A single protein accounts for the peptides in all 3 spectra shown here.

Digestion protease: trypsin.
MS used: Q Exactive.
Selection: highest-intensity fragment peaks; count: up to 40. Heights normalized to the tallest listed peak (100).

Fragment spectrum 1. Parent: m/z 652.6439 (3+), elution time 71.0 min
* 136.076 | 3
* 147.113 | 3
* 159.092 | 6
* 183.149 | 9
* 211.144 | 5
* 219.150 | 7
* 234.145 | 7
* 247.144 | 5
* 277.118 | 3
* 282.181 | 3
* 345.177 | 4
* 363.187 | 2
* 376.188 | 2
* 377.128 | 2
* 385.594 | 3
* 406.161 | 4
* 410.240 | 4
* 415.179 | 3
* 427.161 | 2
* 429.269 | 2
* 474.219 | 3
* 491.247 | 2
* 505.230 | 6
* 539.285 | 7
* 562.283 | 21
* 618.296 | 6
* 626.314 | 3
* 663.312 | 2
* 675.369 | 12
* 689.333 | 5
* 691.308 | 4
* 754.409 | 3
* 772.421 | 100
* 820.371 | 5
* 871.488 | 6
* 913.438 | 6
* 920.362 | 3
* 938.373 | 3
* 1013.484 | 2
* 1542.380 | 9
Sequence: VFEEWC[+57.0215]SFVPLAQESK
Conf.: 99%
Not ruled out: none found
Peak annotations: 147.11 [y1+]; 234.15 [y2+]; 363.19 [y3+]; 491.25 [y4+]; 562.28 [y5+]; 675.37 [y6+]; 772.42 [y7+]; 871.49 [y8+]; 247.14 [b2+]; 376.19 [b3+]; 505.23 [b4+]; 691.31 [b5+]; 938.37 [b7+]; 345.18 [y3-H2O+]; 474.22 [y4-NH3+]; 754.41 [y7-H2O+]; 920.36 [b7-H2O+]; 219.15 [a2+]; 663.31 [a5+]; 183.15 [int PL-CO]; 211.14 [int PL]; 277.12 [int FE]; 282.18 [int PLA]; 406.16 [int FEE]; 410.24 [int PLAQ]; 539.29 [int PLAQE]; 626.31 [int PLAQES]; 159.09 [immonium W]

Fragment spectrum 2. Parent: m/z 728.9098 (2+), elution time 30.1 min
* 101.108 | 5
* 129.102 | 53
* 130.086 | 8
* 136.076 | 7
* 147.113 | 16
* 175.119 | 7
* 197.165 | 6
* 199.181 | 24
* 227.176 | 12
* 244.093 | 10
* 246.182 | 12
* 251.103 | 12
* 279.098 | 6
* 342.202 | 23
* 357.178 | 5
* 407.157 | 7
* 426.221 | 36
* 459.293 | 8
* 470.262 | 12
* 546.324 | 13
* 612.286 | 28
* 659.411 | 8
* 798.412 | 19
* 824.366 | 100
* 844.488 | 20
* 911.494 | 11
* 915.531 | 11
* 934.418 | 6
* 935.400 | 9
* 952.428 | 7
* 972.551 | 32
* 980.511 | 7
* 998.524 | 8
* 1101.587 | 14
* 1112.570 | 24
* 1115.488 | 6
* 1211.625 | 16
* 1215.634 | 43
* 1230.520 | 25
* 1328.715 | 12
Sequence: KINEGAGQISNVVK
Conf.: 99%
Not ruled out: none found
Peak annotations: 147.11 [y1+]; 246.18 [y2+]; 459.29 [y4+]; 546.32 [y5+]; 659.41 [y6+]; 844.49 [y8+]; 915.53 [y9+]; 972.55 [y10+]; 1101.59 [y11+]; 1215.63 [y12+]; 1328.72 [y13+]; 798.41 [b8+]; 911.49 [b9+]; 998.52 [b10+]; 1112.57 [b11+]; 1211.63 [b12+]; 129.10 [y1-H2O+]; 130.09 [y1-NH3+]; 980.51 [b10-H2O+]; 101.11 [a1+]; 244.09 [int NE]; 357.18 [int INE]
Looks chimeric with: LIDYQPDADHNR (2+), giving 175.12 [y1+]; 227.18 [b2+]; 342.20 [b3+]; 426.22 [y3+]; 612.29 [y5+]; 824.37 [y7+]; 952.43 [y8+]; 1115.49 [y9+]; 1230.52 [y10+]

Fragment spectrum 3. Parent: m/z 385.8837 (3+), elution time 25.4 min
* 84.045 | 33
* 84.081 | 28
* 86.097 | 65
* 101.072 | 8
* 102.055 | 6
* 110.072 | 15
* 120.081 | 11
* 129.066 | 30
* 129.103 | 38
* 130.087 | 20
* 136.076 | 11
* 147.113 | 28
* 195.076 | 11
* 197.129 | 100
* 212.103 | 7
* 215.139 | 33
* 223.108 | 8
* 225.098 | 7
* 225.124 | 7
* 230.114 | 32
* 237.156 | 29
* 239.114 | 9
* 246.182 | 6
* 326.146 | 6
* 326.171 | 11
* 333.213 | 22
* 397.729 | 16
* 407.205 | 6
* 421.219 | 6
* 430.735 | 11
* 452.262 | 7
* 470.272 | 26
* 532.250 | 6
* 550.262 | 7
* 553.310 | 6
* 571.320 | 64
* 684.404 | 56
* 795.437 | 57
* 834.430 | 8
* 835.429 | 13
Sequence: EITQITHSVK
Conf.: 99%
Not ruled out: none found
Peak annotations: 147.11 [y1+]; 246.18 [y2+]; 333.21 [y3+]; 470.27 [y4+]; 571.32 [y5+]; 684.40 [y6+]; 129.10 [y1-H2O+]; 130.09 [y1-NH3+]; 452.26 [y4-H2O+]; 553.31 [y5-H2O+]; 795.44 [y7-NH3+]; 397.73 [y7-H2O++]; 225.12 [b2-H2O+]; 326.17 [b3-H2O+]; 102.06 [a1+]; 215.14 [a2+]; 212.10 [int TQ-H2O]; 225.10 [int HS]; 230.11 [int TQ]; 239.11 [int TH]; 326.15 [int THS]; 84.05 [immonium E-H2O]; 84.08 [immonium K-NH3]; 86.10 [immonium L/I]; 101.07 [immonium Q]; 110.07 [immonium H]

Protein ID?
Methyl-accepting chemotaxis protein (FUT82_16140, A0A0B7GWI5, Treponema phagedenis).

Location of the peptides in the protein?
VFEEWCSFVPLAQESK (152-167), EITQITHSVK (535-544), KINEGAGQISNVVK (577-590).

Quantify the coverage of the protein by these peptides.
40 of the 615 residues, or 7%.